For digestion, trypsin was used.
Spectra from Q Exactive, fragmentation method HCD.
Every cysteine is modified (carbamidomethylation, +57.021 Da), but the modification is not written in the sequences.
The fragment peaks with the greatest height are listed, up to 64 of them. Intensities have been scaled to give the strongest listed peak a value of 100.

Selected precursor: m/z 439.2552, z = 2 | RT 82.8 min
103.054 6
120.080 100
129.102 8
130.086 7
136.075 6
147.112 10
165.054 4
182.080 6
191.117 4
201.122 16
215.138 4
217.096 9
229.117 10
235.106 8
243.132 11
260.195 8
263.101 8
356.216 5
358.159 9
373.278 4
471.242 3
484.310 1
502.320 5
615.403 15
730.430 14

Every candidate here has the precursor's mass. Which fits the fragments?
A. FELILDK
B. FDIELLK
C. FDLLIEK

The answer is FDIELLK, option B.

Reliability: almost certain
Matched peaks:
m/z 120.080: Imm-F
m/z 129.102: y1-H2O+
m/z 130.086: y1-NH3+
m/z 147.112: y1+
m/z 201.122: internal-DI-CO
m/z 215.138: internal-IE-CO
m/z 229.117: internal-DI
m/z 235.106: a2+
m/z 243.132: internal-IE
m/z 260.195: y2+
m/z 263.101: b2+
m/z 356.216: internal-IEL
m/z 358.159: internal-DIE
m/z 373.278: y3+
m/z 471.242: internal-DIEL
m/z 484.310: y4-H2O+
m/z 502.320: y4+
m/z 615.403: y5+
m/z 730.430: y6+